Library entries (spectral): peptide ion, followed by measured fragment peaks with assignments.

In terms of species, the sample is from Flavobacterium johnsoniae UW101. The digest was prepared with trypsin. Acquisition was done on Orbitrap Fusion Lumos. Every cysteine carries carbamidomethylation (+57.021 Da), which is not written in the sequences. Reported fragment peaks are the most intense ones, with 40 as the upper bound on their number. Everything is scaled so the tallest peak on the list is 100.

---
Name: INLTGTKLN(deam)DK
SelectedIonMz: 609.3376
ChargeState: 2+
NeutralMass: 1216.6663
peakList:
  120.08: 29
  129.10: 100  # y1-H2O
  130.09: 22  # y1-NH3
  136.07: 33
  147.11: 37  # y1
  175.12: 33
  183.11: 14
  200.14: 18  # a2
  217.08: 16
  226.12: 11
  228.13: 69  # b2
  240.13: 13
  241.08: 11
  257.15: 16
  262.14: 29  # y2
  283.14: 16
  330.16: 13
  377.16: 18  # y3
  400.23: 17
  471.27: 29
  501.30: 11
  522.78: 39
  545.27: 27
  554.78: 42
  585.34: 11
  660.33: 30
  672.37: 12
  687.34: 20
  688.34: 22
  746.34: 19
  776.41: 29  # y7
  786.41: 14
  788.43: 13
  801.45: 12
  802.38: 13
  877.46: 46  # y8
  901.45: 14
  933.49: 19
  990.54: 30  # y9
  1104.58: 12  # y10
Posterior probability: 0.98

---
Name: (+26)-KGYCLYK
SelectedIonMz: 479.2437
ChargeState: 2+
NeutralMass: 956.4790
peakList:
  110.07: 17
  110.10: 10
  120.08: 25
  129.10: 84  # y1-H2O
  130.09: 30  # y1-NH3
  136.07: 55  # imm. Y
  147.11: 58  # y1
  155.12: 22  # b1
  169.10: 8
  198.12: 10
  215.10: 9
  216.13: 12
  218.15: 12
  226.12: 28
  235.11: 17
  252.11: 17
  254.11: 12
  272.12: 15
  284.17: 8
  310.18: 27  # y2
  313.15: 100
  331.16: 21
  351.18: 13
  375.20: 15  # b3
  419.19: 52
  460.22: 14
  462.23: 10
  470.73: 52  # prec-NH3²⁺
  518.21: 47  # b4-NH3
  535.23: 26  # b4
  540.28: 9
  590.28: 9
  598.33: 9
  620.32: 19  # a5
  631.29: 36  # b5-NH3
  648.31: 25  # b5
  745.40: 10
  783.38: 9
  803.37: 18  # y6
  860.42: 9
Posterior probability: 0.90

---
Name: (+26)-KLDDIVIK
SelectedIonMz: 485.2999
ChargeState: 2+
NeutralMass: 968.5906
peakList:
  110.07: 15
  110.10: 21
  120.08: 20
  127.12: 17  # a1
  129.10: 96  # y1-H2O
  130.09: 57  # y1-NH3
  136.07: 30
  147.11: 100  # y1
  155.12: 27  # b1
  175.12: 12
  183.15: 12
  226.12: 43
  244.16: 33
  257.16: 24
  258.14: 31
  260.20: 73  # y2
  275.17: 33
  339.20: 26
  344.14: 13  # internal LDD
  372.22: 23
  383.23: 13  # b3
  396.30: 13
  443.21: 16  # internal DDIV
  452.25: 18
  468.25: 26
  469.24: 25
  469.27: 18
  472.35: 15  # y4
  476.79: 48  # prec-NH3²⁺
  481.23: 43  # b4-NH3
  498.25: 77  # b4
  502.31: 15
  583.34: 14  # a5
  594.31: 67  # b5-NH3
  611.34: 62  # b5
  682.41: 15  # a6
  693.38: 64  # b6-NH3
  702.40: 25  # y6
  710.41: 76  # b6
  823.48: 20  # b7
Posterior probability: 0.90